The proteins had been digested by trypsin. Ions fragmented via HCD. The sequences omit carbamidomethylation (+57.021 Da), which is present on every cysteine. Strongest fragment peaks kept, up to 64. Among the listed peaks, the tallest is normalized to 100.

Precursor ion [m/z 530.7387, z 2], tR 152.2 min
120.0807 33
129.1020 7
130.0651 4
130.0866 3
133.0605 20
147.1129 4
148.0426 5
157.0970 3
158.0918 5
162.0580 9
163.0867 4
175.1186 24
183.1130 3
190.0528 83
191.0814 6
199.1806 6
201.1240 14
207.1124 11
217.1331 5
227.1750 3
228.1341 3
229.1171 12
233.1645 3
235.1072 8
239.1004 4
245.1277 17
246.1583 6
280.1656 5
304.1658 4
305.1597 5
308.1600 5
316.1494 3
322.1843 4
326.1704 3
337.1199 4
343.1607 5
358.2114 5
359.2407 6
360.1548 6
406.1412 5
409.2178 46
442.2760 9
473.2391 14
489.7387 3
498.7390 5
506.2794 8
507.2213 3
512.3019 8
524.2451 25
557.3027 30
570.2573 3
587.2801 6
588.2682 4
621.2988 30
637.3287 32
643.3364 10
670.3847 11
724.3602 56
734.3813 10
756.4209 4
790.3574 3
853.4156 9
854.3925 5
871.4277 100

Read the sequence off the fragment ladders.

The precursor, m/z 530.7387 with charge state 2+, has neutral mass 1059.463 Da.

Stepping through the y ions from the C-terminus, beginning from water plus a proton (19.018):
y1 175.1186: +156.1008 = R
y2 322.1843: +147.0657 = F
y3 409.2178: +87.0335 = S
y4 524.2451: +115.0273 = D
y5 637.3287: +113.0836 = L/I
y6 724.3602: +87.0315 = S
y7 871.4277: +147.0675 = F
The last y ion falls 189.04 short of MH+, which corresponds to M(+15.99) with the terminal +42.01

b series, reading in from the N-terminus, initial value a proton (1.007):
b1 190.0528: +189.0455 = M(+15.99) with the terminal +42.01
b2 337.1199: +147.0671 = F

The matched peptide reads [Acetyl]-M[Oxidation]FSLDSFR and has a calculated mass of 1059.470 Da. Note that the steps do not separate L from I.

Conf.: secure
Labelled peaks:
120.0807,imm. F
158.0918,y1-NH3
162.0580,a1
175.1186,y1
183.1130,SL-H2O internal
190.0528,b1
201.1240,SL internal
207.1124,FS-CO internal
229.1171,LD internal
235.1072,FS internal
305.1597,y2-NH3
316.1494,SLD internal
322.1843,y2
337.1199,b2
360.1548,b3-CH4SO
406.1412,b3-H2O
409.2178,y3
473.2391,b4-CH4SO
498.7390,p-CH4SO(2+)
507.2213,y4-NH3
524.2451,y4
588.2682,b5-CH4SO
637.3287,y5
724.3602,y6
853.4156,y7-H2O
871.4277,y7